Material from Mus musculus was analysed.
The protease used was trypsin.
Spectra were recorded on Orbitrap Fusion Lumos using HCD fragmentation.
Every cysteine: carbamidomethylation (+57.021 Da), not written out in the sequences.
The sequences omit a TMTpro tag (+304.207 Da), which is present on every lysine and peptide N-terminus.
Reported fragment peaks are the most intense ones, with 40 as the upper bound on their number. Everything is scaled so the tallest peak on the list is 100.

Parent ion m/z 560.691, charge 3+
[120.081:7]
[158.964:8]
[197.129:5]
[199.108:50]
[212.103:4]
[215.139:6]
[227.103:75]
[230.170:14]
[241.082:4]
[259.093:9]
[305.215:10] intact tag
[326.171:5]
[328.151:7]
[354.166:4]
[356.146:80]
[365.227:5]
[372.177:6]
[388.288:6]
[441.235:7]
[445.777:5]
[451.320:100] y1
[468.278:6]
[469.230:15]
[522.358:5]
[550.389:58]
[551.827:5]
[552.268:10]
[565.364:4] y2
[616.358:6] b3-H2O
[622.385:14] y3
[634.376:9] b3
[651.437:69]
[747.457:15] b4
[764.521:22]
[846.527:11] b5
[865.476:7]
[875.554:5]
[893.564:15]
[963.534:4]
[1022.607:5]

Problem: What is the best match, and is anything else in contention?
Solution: EVTIVVLGNK
Probability correct: 99%